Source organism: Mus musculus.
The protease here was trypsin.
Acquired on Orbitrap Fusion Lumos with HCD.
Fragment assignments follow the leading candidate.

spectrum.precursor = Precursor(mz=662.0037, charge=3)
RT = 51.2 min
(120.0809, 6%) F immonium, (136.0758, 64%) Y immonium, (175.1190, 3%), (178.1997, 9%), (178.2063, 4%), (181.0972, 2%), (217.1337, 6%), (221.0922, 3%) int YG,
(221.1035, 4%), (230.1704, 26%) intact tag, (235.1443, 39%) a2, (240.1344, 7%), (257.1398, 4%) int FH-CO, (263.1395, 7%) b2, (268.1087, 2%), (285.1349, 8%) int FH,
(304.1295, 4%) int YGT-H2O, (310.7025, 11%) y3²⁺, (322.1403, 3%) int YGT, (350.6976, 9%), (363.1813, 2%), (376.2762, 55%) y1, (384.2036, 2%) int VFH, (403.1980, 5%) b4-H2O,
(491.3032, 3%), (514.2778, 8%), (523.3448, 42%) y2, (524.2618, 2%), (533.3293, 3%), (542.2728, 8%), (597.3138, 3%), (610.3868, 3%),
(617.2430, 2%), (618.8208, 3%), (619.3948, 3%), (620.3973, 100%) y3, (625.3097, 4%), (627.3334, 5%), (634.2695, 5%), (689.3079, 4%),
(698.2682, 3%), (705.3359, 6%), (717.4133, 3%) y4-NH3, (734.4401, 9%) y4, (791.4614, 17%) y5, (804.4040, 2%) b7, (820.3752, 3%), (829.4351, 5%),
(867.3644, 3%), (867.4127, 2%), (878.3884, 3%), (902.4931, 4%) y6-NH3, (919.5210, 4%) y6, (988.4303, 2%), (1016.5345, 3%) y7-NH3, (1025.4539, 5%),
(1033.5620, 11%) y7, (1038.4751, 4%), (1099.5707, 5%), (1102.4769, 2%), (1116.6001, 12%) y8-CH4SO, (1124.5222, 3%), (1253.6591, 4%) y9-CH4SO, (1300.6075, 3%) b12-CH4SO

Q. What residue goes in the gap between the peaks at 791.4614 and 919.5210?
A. The two peaks differ by 128.0596; this matches glutamine (Q), residue mass 128.0586.

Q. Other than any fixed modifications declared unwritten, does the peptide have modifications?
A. Yes. On the peptide: oxidation on M8 and a TMT 6/10/11-plex tag on K15.

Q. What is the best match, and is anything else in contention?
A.
- VYGTVFHM[Oxidation]NQGNPFK[TMT6plex] (confident, 99%)

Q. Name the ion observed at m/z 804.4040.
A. You are looking at b7 at m/z 804.4040, which corresponds to the first 7 residues (VYGTVFH), charge 1+.

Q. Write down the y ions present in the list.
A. y1, y2, y3, y4, y5, y6 and y7.

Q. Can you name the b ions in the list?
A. b2 and b7.

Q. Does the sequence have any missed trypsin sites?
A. No, none.